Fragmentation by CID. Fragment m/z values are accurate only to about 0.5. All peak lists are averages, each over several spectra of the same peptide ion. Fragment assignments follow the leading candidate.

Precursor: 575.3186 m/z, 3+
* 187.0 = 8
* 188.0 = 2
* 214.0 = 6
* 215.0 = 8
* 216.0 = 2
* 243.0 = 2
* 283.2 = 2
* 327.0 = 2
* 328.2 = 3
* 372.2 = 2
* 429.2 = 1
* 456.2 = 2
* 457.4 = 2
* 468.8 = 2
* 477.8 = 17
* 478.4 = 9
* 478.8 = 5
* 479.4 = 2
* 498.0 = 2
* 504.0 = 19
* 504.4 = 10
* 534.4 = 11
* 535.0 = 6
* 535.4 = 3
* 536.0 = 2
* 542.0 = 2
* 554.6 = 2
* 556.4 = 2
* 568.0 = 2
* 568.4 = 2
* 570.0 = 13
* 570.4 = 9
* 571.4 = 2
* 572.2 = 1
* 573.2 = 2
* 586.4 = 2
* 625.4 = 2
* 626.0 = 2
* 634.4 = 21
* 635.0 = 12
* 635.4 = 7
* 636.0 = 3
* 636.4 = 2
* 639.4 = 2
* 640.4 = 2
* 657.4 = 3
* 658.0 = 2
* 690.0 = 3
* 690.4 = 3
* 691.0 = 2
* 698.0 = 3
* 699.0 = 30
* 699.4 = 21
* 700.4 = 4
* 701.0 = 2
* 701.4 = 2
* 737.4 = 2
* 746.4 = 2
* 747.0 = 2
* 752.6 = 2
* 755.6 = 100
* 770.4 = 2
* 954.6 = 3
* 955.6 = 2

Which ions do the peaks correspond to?
m/z 954.6: y9
m/z 477.8: y9²⁺
m/z 534.4: y10²⁺
m/z 570.0: y11²⁺
m/z 634.4: y12²⁺
m/z 699.0: y13²⁺
m/z 755.6: y14²⁺
m/z 504.0: y14³⁺
m/z 215.0: b2
m/z 328.2: b3
m/z 457.4: b4
m/z 657.4: b6
m/z 568.4: b5-H2O
m/z 639.4: b6-H2O
m/z 187.0: a2
m/z 955.6: y9 iso1

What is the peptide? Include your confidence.
TIIEEAIPMATGPKPR
Confidence: almost certain, 99%

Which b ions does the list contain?
b2, b3, b4 and b6.

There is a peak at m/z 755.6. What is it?
The peak at m/z 755.6 comes from y14²⁺, that is, the last 14 residues (IEEAIPMATGPKPR), charge 2+.